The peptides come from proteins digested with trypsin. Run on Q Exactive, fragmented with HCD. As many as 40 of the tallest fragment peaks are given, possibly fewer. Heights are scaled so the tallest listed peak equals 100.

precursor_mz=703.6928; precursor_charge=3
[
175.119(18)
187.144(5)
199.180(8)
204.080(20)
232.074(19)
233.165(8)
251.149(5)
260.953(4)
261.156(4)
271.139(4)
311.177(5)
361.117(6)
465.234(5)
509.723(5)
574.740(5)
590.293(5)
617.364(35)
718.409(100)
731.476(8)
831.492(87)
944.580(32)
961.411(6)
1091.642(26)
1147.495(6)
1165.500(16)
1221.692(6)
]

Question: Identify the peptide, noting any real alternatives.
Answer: C(+57.02)AEGK(+114.04)QTEFIITSEILR
Reliability: very strong, 99%

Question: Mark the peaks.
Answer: 175.119 is y1 | 204.080 is a2 | 232.074 is b2 | 361.117 is b3 | 509.723 is b8++ | 574.740 is b9-NH3++ | 617.364 is y5 | 718.409 is y6 | 831.492 is y7 | 944.580 is y8 | 1091.642 is y9 | 1147.495 is b9-H2O | 1165.500 is b9

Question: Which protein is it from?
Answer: Tuberin (Tsc2, Q61037), residues 30 to 46.

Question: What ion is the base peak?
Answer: At m/z 718.409 the ion is y6, which denotes the last 6 residues (TSEILR), charge 1+.